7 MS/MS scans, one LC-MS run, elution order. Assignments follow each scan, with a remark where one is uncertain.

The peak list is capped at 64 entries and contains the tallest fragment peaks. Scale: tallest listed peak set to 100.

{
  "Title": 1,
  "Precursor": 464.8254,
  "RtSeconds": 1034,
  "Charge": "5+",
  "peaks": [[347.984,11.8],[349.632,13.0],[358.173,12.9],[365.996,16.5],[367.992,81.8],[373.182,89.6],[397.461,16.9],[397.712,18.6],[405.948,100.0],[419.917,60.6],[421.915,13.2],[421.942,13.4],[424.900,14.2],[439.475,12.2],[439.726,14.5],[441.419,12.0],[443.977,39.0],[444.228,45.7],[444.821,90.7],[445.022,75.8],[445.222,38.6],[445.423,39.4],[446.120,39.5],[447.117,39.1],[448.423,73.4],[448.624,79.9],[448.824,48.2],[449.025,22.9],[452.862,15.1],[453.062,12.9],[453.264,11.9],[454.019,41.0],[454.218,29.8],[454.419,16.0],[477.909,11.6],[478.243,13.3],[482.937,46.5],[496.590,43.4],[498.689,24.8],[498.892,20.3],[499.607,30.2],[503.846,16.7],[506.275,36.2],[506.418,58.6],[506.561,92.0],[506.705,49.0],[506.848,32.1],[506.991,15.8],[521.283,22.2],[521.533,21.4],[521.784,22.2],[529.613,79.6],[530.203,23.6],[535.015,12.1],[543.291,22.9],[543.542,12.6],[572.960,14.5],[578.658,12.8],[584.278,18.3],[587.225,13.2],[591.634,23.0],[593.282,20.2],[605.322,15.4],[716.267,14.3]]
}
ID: EVGEDGEDLLVKDDCVNTVTGI (possible)
Annotated peaks: 530.203 = b5+, 716.267 = b7+, 587.225 = b6+

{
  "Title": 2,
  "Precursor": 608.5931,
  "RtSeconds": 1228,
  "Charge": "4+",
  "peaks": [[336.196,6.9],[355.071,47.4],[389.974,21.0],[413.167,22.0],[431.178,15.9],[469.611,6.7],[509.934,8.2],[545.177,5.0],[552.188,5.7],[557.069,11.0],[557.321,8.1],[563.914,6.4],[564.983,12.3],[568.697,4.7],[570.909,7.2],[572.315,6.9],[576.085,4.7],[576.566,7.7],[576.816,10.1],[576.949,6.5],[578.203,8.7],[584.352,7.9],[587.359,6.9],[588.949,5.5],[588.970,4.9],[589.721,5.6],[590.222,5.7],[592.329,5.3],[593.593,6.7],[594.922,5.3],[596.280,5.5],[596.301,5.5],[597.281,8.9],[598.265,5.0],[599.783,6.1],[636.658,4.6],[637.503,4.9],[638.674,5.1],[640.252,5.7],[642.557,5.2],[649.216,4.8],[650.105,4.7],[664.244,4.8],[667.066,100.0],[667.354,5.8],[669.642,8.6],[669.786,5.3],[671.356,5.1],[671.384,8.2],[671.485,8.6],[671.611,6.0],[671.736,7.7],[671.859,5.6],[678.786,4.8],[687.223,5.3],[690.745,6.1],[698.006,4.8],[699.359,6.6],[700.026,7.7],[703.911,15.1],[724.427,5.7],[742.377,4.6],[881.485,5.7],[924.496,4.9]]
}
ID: [+42.0106]-ATSPQKSPSVPKSPTPKSPPSRK (possible)
Annotated peaks: 703.911 = y13++, 671.384 = y6+, 584.352 = y5+, 336.196 = y6++, 469.611 = y13+++, 924.496 = b18++, 742.377 = b7+

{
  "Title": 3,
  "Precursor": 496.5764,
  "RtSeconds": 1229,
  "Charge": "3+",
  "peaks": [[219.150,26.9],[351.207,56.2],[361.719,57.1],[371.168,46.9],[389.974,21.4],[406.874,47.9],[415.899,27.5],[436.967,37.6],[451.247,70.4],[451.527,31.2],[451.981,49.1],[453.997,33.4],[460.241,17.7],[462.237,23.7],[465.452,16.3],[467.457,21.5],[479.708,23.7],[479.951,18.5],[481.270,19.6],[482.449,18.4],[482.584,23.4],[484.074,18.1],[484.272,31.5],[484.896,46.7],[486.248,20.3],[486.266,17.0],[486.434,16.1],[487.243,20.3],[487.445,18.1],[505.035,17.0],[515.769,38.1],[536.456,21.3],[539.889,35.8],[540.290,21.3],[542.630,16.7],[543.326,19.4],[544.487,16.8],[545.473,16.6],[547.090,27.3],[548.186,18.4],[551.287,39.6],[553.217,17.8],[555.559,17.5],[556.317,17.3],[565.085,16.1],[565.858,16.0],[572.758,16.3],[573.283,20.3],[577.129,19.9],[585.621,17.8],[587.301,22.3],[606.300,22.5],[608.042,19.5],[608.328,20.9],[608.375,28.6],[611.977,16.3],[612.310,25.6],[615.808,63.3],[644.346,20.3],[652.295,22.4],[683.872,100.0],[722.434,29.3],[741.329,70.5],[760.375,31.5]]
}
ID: QEEAEAEERRLQ (probable)
Matched intensity: 15%
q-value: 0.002
Annotated peaks: 451.247 = y7++, 615.808 = y10++, 351.207 = y5++, 551.287 = y9++, 515.769 = y8++

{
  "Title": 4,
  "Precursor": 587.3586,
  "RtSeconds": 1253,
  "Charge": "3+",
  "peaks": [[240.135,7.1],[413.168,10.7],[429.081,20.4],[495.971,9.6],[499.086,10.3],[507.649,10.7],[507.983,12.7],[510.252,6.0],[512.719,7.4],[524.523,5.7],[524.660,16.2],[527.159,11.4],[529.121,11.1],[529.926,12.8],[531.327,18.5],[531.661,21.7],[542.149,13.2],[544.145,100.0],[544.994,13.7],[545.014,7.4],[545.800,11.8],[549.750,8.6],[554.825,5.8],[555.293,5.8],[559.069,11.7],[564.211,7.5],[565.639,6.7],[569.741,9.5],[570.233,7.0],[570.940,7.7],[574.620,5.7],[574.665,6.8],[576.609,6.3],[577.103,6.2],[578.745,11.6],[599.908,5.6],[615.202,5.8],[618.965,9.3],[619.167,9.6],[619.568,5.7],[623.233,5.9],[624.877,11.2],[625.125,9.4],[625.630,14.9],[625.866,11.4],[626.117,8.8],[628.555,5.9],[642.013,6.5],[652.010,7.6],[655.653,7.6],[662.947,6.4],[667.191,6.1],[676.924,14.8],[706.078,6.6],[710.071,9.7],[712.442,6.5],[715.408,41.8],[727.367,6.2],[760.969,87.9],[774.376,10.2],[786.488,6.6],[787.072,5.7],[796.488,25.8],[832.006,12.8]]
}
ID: PAAPAPAEKTPVKKKAR (probable)
Matched intensity: 27%
Annotated peaks: 760.969 = y14++, 796.488 = y15++, 531.661 = y15+++ 13C, 531.327 = y15+++, 676.924 = y12++, 832.006 = y16++, 507.983 = y14+++ 13C, 507.649 = y14+++, 240.135 = b3+, 712.442 = y13++

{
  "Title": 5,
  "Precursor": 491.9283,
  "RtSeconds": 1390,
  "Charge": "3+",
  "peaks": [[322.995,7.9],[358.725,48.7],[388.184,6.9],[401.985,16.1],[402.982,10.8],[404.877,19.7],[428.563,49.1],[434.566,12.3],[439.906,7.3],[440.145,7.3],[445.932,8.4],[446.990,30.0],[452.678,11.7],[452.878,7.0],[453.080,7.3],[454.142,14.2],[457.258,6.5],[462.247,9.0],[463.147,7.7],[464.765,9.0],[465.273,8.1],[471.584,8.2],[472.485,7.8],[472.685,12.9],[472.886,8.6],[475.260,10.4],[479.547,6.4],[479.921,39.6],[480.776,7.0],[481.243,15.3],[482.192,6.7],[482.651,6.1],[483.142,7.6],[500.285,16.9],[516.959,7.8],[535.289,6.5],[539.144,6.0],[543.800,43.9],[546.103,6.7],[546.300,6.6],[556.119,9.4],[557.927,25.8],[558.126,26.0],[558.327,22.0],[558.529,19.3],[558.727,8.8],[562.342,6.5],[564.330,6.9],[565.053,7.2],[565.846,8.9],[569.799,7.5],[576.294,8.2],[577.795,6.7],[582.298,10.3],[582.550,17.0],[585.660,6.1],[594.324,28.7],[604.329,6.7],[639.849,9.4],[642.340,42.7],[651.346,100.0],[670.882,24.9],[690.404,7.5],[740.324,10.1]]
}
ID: ATNTSAPDLKNVRS (confident)
Matched intensity: 36%
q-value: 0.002
Annotated peaks: 651.346 = y12++, 358.725 = y6++, 543.800 = y10++, 642.340 = y12-H2O++, 594.324 = y11++, 500.285 = y9++, 434.566 = y12+++, 475.260 = y4+, 740.324 = b8-H2O+, 464.765 = y8++, 388.184 = b4+, 457.258 = y4-H2O+, 535.289 = y10-NH3++

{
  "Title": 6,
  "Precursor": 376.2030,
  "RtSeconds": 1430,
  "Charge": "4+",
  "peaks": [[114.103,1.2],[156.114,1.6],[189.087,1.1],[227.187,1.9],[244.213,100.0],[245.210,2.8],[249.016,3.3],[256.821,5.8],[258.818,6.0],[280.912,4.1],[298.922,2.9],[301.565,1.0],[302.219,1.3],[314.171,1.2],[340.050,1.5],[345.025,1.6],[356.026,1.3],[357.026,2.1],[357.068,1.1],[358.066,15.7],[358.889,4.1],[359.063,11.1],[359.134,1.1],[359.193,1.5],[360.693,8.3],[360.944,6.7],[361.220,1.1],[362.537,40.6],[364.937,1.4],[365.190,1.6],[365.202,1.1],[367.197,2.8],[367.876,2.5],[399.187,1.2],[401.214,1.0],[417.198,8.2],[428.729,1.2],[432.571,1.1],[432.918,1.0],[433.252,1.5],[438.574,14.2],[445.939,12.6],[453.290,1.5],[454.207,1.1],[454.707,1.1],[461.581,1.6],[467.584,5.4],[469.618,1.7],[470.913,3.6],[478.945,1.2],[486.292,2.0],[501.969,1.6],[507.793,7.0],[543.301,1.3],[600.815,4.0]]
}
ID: TSLDTKSVSEGHLK (probable)
Matched intensity: 24%
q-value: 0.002
Annotated peaks: 362.537 = y10+++, 438.574 = y12+++, 417.198 = b4+, 467.584 = y13+++, 600.815 = y11++, 543.301 = y10++, 399.187 = b4-H2O+, 428.729 = y8++, 189.087 = b2+

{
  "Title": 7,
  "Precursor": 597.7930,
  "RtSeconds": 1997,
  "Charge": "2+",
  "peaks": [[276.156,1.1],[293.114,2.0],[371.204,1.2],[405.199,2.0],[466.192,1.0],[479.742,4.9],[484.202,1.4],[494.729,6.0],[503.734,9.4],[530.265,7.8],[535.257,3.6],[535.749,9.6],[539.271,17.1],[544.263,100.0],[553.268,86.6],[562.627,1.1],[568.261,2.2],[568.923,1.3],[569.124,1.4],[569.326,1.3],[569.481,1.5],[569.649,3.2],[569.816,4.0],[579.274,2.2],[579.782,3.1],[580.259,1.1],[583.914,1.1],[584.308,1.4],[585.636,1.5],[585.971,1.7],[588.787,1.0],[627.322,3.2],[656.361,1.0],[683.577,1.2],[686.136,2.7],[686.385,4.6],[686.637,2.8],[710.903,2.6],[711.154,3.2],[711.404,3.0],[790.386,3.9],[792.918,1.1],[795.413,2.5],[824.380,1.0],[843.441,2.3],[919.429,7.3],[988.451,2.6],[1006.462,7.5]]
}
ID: DVRQQYESVA (probable)
Matched intensity: 71%
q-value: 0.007
Annotated peaks: 544.263 = b9-H2O++, 553.268 = b9++, 503.734 = b8++, 1006.462 = b8+, 919.429 = b7+, 494.729 = b8-H2O++, 790.386 = b6+, 627.322 = b5+, 988.451 = b8-H2O+, 568.261 = y5+, 293.114 = int YE, 405.199 = y4+, 371.204 = b3+, 276.156 = y3+, 588.787 = p-H2O++, 824.380 = y7+

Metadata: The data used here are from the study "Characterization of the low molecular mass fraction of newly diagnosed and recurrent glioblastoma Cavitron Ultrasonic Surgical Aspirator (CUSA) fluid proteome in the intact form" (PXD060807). Sample source (organism): Homo sapiens. The sample: material: CUSA fluid from tumor core; clinical group: recurrent glioblastoma; extract: <10 kDa filtrate, intact peptides (FASP); pooling: pooled across patients. No protease step here; the peptides were measured undigested. Acquired on LTQ Orbitrap Elite.